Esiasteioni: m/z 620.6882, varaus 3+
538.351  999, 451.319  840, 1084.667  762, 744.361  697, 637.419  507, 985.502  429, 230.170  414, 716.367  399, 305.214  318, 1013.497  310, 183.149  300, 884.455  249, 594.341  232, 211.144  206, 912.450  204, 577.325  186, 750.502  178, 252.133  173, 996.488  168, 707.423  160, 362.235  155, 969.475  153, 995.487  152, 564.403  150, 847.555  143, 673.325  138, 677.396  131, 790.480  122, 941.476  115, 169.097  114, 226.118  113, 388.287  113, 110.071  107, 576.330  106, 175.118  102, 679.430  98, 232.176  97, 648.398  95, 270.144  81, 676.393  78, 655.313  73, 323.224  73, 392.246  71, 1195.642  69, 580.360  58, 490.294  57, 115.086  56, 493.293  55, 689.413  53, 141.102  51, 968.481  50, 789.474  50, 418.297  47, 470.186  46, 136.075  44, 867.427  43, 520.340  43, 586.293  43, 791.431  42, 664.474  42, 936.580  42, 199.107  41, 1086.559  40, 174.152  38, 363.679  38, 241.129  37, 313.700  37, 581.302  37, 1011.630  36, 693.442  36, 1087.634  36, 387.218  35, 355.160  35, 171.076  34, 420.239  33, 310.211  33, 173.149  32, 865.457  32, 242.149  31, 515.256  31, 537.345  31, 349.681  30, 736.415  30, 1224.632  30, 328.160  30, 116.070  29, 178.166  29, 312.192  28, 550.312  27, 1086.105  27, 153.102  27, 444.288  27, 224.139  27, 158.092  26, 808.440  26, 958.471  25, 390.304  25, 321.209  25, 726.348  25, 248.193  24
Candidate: REQTASAPATPLVSK(+304.21) (almost certain, 99%)
Mods: a TMTpro tag on K15 | Theoretical neutral mass: 1859.0437 Da | Precursor mass error: -0.5 ppm | Explained intensity: 51% | Bonds covered: 10 of 14 | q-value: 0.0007 | Protein: Cordon-bleu protein-like 1 (Cobll1, Q3UMF0) | Residues: 295-309 | Species: Mus musculus | Residues whose order the peaks leave open: R1-T4, P8-A9
Fragment ions: 451.32 (y1), 538.35 (y2), 637.42 (y3), 750.50 (y4), 847.56 (y5), 515.26 (b4), 586.29 (b5), 673.33 (b6), 744.36 (b7), 912.45 (b9), 1013.50 (b10), 520.34 (y2-H2O), 310.21 (y3-H2O²⁺), 655.31 (b6-H2O), 328.16 (b6-H2O²⁺), 726.35 (b7-H2O), 363.68 (b7-H2O²⁺), 995.49 (b10-H2O), 716.37 (a7), 884.46 (a9), 985.50 (a10), 252.13 (int(PAT-H2O)), 270.14 (int(PAT)), 312.19 (int(TPL)), 305.21 (tag ion), 996.49 (b10-H2O M+1)

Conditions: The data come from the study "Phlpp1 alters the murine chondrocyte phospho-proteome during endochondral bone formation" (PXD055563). The analysed material came from Mus musculus. Conditions of this sample: material: chondrocytes; extract: total protein (unenriched); fraction: 10. The proteins underwent trypsin digestion. Instrument for these spectra: Orbitrap Fusion Lumos.